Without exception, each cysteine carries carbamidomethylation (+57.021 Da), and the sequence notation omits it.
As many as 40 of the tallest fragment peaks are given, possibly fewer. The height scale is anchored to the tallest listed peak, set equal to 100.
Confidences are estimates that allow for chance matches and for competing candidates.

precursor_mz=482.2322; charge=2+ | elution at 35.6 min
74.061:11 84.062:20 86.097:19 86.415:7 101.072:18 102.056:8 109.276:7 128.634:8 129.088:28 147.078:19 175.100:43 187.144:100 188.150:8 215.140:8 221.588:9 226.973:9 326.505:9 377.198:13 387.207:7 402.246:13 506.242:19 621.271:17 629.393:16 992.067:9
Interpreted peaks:
ion	m/z
a2	187.144
y4	506.242
imm(L/I)	86.097
imm(Q)	101.072
y5	621.271
y3	377.198
a1	74.061
a2 isotope	188.150
imm(E)	102.056
b2	215.140
Top hit: TLQDEMAR (prob. 0.99)
Mods: none | Elemental formula: C38H66N12O15S | Error: +0.7 ppm | Explained intensity: 52% | Bond coverage: 4 of 7 | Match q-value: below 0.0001 | Protein: Chromosome partition protein Smc (smc, A0A0H2UQ93) | Organism: Streptococcus pneumoniae | Order not fixed by the main ion series: T1-L2, M6-R8

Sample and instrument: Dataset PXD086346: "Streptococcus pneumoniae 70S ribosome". Sampled organism(s): Streptococcus pneumoniae TIGR4. The sample: strain: TIGR4; material: purified 70S ribosome; extract: in-gel trypsin digest, three gel slices. The protease used was trypsin. Instrument = Q Exactive HF.